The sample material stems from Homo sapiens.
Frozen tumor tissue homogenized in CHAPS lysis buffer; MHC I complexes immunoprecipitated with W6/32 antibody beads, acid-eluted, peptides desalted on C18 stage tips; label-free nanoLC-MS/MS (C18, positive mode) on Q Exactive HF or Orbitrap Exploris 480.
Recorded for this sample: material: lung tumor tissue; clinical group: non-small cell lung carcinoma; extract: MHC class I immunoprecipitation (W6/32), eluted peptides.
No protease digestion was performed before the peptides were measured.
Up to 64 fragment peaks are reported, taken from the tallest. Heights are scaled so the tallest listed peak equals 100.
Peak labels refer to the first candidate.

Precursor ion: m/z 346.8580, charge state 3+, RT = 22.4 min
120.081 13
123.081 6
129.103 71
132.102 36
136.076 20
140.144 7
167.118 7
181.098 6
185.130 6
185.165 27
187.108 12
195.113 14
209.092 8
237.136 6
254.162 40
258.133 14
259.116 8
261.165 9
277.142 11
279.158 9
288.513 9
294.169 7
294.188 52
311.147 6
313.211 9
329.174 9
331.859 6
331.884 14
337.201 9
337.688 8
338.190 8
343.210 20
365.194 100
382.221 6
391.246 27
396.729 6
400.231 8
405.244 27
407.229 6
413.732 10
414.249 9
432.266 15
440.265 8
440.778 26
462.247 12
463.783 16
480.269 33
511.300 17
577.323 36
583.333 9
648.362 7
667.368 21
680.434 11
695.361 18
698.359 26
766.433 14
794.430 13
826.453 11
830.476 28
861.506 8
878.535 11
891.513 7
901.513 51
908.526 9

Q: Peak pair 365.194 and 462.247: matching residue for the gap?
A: It works out to 97.053, which fits proline (P) (residue mass 97.053).

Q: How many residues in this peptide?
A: The peptide is 9 residues long.

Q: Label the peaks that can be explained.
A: 187.108: y2 +PA | 343.210: y3 +R | 480.269: y4 +H | 577.323: y5 +P | 337.688: y6++ +P | 830.476: y7 +R | 209.092: b2 +[-17.0265]-QP | 365.194: b3 +R | 462.247: b4 +P | 329.174: y6-NH3++ | 407.229: y7-NH3++ | 181.098: a2 | 337.201: a3

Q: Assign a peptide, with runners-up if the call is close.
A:
  [-17.0265]-QPRPPHRPA	near certain

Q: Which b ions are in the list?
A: b2, b3 and b4.